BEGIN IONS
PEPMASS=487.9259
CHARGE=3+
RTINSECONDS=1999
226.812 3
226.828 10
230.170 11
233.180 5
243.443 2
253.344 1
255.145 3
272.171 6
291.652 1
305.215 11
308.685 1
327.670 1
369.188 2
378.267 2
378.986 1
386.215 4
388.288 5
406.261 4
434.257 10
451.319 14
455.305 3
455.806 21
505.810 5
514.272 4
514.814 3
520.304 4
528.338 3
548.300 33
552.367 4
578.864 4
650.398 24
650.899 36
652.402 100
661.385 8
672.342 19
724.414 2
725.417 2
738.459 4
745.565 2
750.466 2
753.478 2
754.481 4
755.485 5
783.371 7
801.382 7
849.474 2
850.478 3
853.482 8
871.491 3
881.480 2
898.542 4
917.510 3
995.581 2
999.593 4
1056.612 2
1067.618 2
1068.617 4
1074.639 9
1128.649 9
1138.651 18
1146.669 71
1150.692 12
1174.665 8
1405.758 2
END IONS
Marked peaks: 272.171 [y2 +PR], 386.215 [y3 +N], 514.272 [y4 +Q], 672.342 [y6 +GT], 801.382 [y7 +E], 434.257 [b1 +(tmtpro)-E], 548.300 [b2 +N], 661.385 [b3 +L], 255.145 [y2-NH3], 369.188 [y3-NH3], 327.670 [y6-H2O(2+)], 783.371 [y7-H2O], 406.261 [a1], 520.304 [a2], 305.215 [cleaved tag]
ID: (tmtpro)-ENLEGTQNPR - 0.99
Modifications: a TMTpro tag on the N-terminus; Calculated mass: 1460.7544 Da; Explained intensity: 21%; Cleavages seen: 7 of 9; From protein: HD-GYP domain-containing protein (Bd1762, Q6MM79); Position in protein: 102-111; Taxon: Bdellovibrio bacteriovorus; Order taken from the database: G5-T6, P9-R10

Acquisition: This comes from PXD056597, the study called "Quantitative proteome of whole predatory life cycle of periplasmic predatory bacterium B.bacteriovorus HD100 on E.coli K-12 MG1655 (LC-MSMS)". The sample was prepared from Bdellovibrio bacteriovorus HD100. Proteins were digested with trypsin. MS instrument: Orbitrap Fusion Lumos.